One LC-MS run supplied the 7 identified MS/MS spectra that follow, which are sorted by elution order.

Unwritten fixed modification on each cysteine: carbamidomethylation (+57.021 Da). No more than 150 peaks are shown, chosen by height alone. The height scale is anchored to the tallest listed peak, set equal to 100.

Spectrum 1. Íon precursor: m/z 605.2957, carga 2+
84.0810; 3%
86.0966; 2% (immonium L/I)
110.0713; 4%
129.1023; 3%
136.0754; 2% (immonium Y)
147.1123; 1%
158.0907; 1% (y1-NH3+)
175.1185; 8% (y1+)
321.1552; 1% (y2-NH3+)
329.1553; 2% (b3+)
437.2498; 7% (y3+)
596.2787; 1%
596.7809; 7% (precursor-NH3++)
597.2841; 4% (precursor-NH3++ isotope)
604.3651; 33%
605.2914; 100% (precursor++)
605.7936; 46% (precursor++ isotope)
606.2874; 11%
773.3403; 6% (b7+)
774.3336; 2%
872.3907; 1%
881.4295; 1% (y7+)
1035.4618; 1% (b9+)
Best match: RGDLSEDVYR
ID confidence: probable, 90%
Modified residues: none
Molecular formula: C50H80N16O19
Theoretical neutral mass: 1208.5786 Da
Bonds covered: 3 of 9

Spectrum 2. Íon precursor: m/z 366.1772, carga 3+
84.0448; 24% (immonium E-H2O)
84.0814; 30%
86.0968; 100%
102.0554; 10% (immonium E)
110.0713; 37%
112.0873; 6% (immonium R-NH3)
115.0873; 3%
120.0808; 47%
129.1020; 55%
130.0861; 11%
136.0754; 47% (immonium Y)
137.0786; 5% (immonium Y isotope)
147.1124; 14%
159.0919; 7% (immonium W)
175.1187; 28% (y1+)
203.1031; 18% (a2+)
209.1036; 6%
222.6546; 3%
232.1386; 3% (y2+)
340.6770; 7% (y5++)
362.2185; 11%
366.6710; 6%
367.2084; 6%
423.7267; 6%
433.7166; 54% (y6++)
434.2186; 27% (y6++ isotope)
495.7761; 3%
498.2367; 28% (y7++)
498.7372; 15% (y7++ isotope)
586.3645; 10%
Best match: TEWYREGR
ID confidence: secure, 99%
Modified residues: none
Molecular formula: C48H69N15O15
Theoretical neutral mass: 1095.5098 Da
Bonds covered: 5 of 7

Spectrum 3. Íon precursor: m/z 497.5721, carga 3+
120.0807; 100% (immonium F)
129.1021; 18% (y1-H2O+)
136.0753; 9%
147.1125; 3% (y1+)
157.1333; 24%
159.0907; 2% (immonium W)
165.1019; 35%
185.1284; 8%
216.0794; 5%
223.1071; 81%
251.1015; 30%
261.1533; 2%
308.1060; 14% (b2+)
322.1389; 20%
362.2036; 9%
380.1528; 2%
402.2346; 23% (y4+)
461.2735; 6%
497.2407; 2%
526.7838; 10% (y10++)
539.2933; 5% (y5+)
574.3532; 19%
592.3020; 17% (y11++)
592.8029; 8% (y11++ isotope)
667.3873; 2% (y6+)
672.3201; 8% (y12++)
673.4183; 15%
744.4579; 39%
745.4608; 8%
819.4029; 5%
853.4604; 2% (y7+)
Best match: FCMGAAWKHPSAK
ID confidence: secure, 99%
Modified residues: only the fixed ones
Molecular formula: C67H99N19O16S2
Theoretical neutral mass: 1489.6959 Da
Bonds covered: 8 of 12
Looks chimeric with: SYAVIVTGGK, charge 2, m/z 497.78; its peaks: b2+ 251.10, y3+ 261.15, b3+ 322.14, y4+ 362.20, y5+ 461.27, y6+ 574.35, y7+ 673.42, y8+ 744.46

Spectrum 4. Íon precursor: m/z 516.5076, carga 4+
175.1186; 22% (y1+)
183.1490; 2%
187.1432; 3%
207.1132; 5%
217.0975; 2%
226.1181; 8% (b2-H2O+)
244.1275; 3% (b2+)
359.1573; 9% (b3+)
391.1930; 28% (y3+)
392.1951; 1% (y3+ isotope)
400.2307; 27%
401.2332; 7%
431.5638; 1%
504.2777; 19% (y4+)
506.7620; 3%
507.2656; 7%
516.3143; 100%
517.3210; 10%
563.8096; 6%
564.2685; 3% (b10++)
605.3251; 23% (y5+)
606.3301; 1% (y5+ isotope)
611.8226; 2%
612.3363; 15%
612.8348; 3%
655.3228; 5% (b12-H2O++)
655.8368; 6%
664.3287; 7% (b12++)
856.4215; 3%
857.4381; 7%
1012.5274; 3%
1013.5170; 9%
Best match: DKDPETGRDLLSMTLTDR
ID confidence: probable, 90%
Modified residues: none
Molecular formula: C84H143N25O33S
Theoretical neutral mass: 2062.0001 Da
Bonds covered: 8 of 17

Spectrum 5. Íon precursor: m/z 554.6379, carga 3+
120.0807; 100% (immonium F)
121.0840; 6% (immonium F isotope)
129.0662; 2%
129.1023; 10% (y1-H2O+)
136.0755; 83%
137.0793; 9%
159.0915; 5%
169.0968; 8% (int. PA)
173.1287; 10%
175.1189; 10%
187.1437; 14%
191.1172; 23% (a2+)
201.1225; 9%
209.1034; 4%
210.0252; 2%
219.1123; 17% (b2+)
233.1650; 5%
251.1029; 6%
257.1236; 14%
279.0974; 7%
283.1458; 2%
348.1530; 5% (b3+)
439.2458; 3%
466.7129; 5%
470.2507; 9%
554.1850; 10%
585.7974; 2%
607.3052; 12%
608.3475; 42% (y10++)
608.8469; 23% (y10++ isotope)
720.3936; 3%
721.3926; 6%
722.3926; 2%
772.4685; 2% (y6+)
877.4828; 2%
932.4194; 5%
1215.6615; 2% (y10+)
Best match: FAEVPAFQLENIRK
ID confidence: probable, 90%
Modified residues: none
Molecular formula: C77H120N20O21
Theoretical neutral mass: 1660.8937 Da
Bonds covered: 4 of 13

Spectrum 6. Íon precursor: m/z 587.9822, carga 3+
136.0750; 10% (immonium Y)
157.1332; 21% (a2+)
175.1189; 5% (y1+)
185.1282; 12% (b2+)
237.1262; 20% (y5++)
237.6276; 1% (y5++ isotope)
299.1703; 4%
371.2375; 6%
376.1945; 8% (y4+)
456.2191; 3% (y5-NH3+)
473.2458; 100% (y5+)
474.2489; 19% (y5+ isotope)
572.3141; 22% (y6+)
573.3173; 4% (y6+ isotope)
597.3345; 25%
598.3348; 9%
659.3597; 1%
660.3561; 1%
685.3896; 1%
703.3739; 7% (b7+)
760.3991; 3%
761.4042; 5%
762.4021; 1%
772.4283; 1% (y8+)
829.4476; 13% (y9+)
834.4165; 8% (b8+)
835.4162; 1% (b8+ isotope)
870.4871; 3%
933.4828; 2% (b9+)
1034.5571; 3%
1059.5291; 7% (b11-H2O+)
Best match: ALGAQYVMVGSIVPSGGR
ID confidence: secure, 99%
Modified residues: none
Molecular formula: C77H128N22O23S
Theoretical neutral mass: 1760.9243 Da
Bonds covered: 9 of 17

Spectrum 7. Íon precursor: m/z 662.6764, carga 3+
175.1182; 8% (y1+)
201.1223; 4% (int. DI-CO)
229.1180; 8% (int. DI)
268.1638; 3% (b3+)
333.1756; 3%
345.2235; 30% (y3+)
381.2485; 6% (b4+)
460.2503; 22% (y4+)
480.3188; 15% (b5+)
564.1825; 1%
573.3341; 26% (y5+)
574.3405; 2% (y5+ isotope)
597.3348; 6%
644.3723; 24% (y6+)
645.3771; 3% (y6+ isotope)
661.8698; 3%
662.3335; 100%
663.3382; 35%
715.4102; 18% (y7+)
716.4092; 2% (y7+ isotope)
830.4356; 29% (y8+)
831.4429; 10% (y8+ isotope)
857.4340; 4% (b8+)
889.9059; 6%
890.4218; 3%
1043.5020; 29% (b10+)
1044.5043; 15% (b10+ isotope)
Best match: APVLVFDDADIDAAIDGIR
ID confidence: secure, 99%
Modified residues: none
Molecular formula: C88H140N22O30
Theoretical neutral mass: 1985.0106 Da
Bonds covered: 12 of 18

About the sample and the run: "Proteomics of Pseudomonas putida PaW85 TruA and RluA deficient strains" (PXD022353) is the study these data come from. The sample material stems from Pseudomonas putida KT2440. Cells grown in M9 glucose + casamino acids to mid-log (OD580 ~1.0); whole-cell proteome trypsin digested; label-free LC-MS/MS on Agilent 1200 nanoLC with LTQ Orbitrap XL; MaxQuant/Perseus quantification. Conditions of this sample: strain: PaW85 (KT2440 isogenic); material: whole cells; genotype: wild type; medium: M9 glucose + casamino acids; time: mid-log phase. The protein sample was treated with trypsin for digestion. Source instrument: LTQ Orbitrap XL.